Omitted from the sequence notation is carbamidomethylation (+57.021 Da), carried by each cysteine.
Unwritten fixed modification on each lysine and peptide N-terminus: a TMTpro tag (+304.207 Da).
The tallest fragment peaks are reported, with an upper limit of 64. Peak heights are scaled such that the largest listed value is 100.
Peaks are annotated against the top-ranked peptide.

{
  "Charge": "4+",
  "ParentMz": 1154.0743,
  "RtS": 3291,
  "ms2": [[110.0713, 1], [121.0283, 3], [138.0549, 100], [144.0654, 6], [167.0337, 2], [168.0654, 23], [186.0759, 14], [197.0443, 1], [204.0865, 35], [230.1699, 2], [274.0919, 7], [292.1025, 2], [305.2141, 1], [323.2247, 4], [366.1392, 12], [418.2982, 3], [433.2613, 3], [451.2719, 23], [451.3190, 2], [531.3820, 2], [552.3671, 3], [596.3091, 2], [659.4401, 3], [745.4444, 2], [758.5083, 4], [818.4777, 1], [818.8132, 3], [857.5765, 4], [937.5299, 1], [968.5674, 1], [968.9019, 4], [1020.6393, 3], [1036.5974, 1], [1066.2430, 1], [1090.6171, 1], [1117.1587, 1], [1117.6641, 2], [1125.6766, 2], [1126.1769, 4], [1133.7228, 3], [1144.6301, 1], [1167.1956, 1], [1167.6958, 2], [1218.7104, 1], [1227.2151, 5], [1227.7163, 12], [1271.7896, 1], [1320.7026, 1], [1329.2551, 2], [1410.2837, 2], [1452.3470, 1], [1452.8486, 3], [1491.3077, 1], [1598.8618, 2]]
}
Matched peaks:
y1+: 451.3190
y2+: 552.3671
b1+: 418.2982
b2+: 531.3820
b3+: 659.4401
b4+: 758.5083
b5+: 857.5765
b6+: 1020.6393
b7+: 1133.7228
HexNAc fragment oxonium: 138.0549
HexNAc fragment oxonium: 144.0654
HexNAc-2H2O oxonium: 168.0654
HexNAc-H2O oxonium: 186.0759
HexNAc oxonium: 204.0865
HexHexNAc oxonium: 366.1392
Y1+++: 818.4777
Y0++: 1125.6766
Y1++: 1227.2151
immonium H: 110.0713
intact tag: 305.2141
Y1+++ iso1: 818.8132
Y0++ iso1: 1126.1769
Y1++ iso1: 1227.7163
Proposed peptides:
1. LLQVVYLHSNNITK, glycosylated (about 2362 Da of glycan, composition uncertain), taking the precursor as the M+1 isotope peak: 0.90
Neutral mass: 4612.268 Da

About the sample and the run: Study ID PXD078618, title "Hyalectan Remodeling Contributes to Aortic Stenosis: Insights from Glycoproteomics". Material from Homo sapiens was analysed. Experimental condition: material: aortic valve leaflet; extract: guanidine HCl extract, glycopeptide enriched (HILIC-Z); multiplexed groups: control valve, noncalcified and calcified regions of diseased valve, pooled reference. The protease used was trypsin. Fragment spectra were generated by HCD and measured on Orbitrap Ascend.